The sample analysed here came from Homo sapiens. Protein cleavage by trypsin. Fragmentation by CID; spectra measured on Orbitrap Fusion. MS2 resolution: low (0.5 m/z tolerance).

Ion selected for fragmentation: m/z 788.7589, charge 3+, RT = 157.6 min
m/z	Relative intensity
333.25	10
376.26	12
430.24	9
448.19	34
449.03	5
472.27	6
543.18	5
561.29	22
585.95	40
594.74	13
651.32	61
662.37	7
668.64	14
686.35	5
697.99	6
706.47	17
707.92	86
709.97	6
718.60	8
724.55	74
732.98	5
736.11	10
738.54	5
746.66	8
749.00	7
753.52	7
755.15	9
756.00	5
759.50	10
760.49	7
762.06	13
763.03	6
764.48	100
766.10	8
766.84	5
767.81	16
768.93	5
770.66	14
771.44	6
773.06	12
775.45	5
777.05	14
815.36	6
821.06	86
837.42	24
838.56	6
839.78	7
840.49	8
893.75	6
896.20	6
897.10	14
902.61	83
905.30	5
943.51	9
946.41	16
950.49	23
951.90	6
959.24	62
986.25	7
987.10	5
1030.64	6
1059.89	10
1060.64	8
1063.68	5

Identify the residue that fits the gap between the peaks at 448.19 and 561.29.
Observed difference: 113.10. Matching residue: leucine or isoleucine (L/I). Residue mass: 113.08.

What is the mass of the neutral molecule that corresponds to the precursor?
The value is 2363.255 Da, the product of (m/z − 1.00728) and 3.

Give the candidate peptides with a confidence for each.
[+229.1629]-DQANDGLSSALLILYLDSAR, high

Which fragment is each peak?
- b13++, 764.48
- b14++, 821.06
- b12++, 707.92
- b15++, 902.61
- b16++, 959.24
- b11++, 651.32
- b10-H2O++, 585.95
- y4, 448.19
- y7, 837.42
- y8, 950.49
- y5, 561.29
- y14++, 767.81
- y18++, 946.41
- b10++, 594.74
- b18++, 1059.89
- y3, 333.25
- b7, 943.51
- y4-H2O, 430.24
- y7 13C, 838.56
- y4 13C, 449.03
- y9, 1063.68
- y5-H2O, 543.18

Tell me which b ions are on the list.
b7, b10, b11, b12, b13, b14, b15, b16 and b18.

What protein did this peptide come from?
Extended synaptotagmin-2 (ESYT2, A0FGR8), residues 527 to 546.